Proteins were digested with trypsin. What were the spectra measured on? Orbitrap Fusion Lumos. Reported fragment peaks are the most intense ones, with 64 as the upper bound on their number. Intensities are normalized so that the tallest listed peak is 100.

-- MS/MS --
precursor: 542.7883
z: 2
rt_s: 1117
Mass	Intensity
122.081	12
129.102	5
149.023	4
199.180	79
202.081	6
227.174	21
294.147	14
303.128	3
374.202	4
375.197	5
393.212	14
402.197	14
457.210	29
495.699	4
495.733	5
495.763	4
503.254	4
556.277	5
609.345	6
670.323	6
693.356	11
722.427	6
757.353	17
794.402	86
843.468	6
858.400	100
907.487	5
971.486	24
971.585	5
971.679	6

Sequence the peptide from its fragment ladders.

The precursor's neutral mass is 1083.562 Da, given m/z 542.7883 and charge 2+.

From a start of water plus a proton (19.018), the y ions read from the C-terminal end:
y2 294.147: +275.129 = possibly F + Q, or K + M(+15.99) (order not shown)
y3 457.210: +163.063 = Y
y4 556.277: +99.067 = V
y5 670.323: +114.046 = N
y6 757.353: +87.030 = S
y7 858.400: +101.047 = T
y8 971.486: +113.086 = L/I
Subtract the last y ion from the whole peptide (MH+): 113.08 = L/I

So far the sequence reads LLTSNVY[275.129], with masses in place of the unread parts. L = Leu or Ile.

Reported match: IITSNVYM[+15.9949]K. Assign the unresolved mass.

Gap 275.129 -> M[+15.9949]K (275.130)
The whole peptide comes to 1083.563 Da, against 1083.562 measured.

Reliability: near certain
Peak identities:
y1-H2O+ 129.102
a2+ 199.180
int SN 202.081
b2+ 227.174
y2+ 294.147
int TSN 303.128
y3-CH4SO+ 393.212
int TSNV 402.197
y3+ 457.210
y4+ 556.277
y5+ 670.323
y6-CH4SO+ 693.356
y6+ 757.353
y7-CH4SO+ 794.402
y7+ 858.400
y8-CH4SO+ 907.487
y8+ 971.486